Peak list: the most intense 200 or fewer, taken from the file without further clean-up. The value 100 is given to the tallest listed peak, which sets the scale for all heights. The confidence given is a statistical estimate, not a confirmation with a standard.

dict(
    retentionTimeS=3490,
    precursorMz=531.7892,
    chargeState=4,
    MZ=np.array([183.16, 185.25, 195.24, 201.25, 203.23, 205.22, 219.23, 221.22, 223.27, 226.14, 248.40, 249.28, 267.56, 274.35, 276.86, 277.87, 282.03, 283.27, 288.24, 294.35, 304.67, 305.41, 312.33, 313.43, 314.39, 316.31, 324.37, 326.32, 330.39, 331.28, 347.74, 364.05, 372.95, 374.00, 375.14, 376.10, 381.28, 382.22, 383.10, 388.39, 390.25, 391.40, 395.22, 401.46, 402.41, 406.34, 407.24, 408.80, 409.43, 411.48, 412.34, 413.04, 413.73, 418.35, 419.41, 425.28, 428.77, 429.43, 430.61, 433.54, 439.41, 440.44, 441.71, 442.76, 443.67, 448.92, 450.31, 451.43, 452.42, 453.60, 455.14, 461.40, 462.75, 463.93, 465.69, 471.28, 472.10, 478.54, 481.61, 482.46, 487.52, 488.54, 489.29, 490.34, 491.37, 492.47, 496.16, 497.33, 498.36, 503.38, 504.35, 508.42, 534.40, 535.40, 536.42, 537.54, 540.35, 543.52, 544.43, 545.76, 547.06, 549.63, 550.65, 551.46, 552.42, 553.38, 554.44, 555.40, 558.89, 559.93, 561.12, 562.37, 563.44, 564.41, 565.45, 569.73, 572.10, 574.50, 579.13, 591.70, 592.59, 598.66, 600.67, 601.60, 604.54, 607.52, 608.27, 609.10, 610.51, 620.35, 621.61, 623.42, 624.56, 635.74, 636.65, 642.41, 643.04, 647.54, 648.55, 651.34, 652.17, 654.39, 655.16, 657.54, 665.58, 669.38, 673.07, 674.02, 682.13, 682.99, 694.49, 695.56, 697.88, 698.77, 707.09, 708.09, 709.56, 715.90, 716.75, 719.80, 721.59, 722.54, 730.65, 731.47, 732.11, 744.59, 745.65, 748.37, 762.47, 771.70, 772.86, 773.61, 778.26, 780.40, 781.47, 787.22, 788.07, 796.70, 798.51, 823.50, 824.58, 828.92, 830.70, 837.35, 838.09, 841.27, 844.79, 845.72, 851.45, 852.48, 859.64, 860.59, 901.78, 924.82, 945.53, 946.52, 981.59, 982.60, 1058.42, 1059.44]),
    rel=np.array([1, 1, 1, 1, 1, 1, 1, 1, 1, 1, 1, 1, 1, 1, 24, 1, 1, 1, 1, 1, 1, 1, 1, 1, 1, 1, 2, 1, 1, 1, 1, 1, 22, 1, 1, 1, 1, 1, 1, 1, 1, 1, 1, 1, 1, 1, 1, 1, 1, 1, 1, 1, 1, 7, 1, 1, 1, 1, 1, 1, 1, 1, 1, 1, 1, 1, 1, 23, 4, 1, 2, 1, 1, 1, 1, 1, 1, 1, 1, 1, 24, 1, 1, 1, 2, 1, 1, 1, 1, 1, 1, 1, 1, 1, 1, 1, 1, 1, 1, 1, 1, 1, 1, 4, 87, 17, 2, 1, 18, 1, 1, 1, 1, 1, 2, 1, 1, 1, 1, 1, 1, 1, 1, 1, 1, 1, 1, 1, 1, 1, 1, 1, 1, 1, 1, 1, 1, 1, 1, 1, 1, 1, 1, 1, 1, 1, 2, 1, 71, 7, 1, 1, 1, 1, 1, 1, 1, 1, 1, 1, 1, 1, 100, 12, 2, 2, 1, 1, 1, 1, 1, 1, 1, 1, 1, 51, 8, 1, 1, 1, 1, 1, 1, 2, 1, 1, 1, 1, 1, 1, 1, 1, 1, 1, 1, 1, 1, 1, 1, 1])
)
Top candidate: [iTRAQ8plex]-LFEETGHEDPITK[iTRAQ8plex] - 0.99
Modified residues: an iTRAQ 8-plex tag on the N-terminus and an iTRAQ 8-plex tag on K13
Molecular formula: C81[13C]14H150N22[15N]2O30
Monoisotopic mass: 2123.1360 Da
Precursor mass error: -3.9 ppm
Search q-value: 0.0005
Precursor neutral mass: 2123.128 Da
Residues the ladder does not order: F2-D9
Labelled peaks: b10^2 at 730.65, y2 at 552.42, b9^2 at 682.13, b11^2 at 787.22, y2^2 at 276.86, y1 at 451.43, y4-H2O^2 at 372.95, y2 M+1 at 553.38, b1 at 418.35, y1 M+1 at 452.42, b1 M+1 at 419.41

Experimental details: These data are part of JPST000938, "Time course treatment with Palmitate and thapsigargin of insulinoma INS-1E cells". The origin of the sample is Rattus rattus. The sample: material: INS-1E insulinoma cells; strain: INS-1E. Protein cleavage by trypsin. The instrument in this experiment was LTQ Orbitrap Velos; ions were fragmented by CID. MS2 resolution: low (0.5 m/z tolerance).